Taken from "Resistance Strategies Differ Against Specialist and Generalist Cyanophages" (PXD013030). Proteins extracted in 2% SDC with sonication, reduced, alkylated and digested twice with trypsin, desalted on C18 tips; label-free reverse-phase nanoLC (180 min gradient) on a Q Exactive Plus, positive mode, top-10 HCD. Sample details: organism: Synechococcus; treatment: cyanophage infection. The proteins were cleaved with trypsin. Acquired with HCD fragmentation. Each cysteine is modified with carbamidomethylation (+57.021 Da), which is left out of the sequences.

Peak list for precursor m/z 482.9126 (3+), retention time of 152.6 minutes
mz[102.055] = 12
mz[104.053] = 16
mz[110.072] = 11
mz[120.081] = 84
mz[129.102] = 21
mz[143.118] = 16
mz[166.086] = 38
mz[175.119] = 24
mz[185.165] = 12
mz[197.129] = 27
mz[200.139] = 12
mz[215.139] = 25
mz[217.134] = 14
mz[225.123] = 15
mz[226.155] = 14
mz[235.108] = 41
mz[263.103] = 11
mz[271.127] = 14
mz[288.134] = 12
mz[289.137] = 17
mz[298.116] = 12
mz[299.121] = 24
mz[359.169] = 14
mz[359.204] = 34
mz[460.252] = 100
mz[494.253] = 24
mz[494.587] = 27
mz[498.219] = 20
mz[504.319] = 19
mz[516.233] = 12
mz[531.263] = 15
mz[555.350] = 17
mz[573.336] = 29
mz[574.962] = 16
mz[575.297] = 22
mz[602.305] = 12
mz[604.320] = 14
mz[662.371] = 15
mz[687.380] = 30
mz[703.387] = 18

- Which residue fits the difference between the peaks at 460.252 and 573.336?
  A gap of 113.084 fits leucine or isoleucine (L/I), residue mass 113.084.

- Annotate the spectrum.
  y1 +R = 175.119; y3 +SP = 359.204; y4 +T = 460.252; y5 +I = 573.336; y6 +N = 687.380; b5 = 516.233; b2-18 = 225.123; b5-18 = 498.219; a1 = 102.055; a2 = 215.139; internal PFN = 359.169; immonium F = 120.081

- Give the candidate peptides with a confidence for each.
  ELGDTPFNITSPR
Confidence: secure
Other contenders: none

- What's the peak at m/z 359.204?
  Ion: y3. m/z: 359.204. Corresponds to the last 3 residues (SPR), charge 1+.

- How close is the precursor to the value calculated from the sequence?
  Using the theoretical m/z of 482.9123, one obtains an error of +0.6 ppm.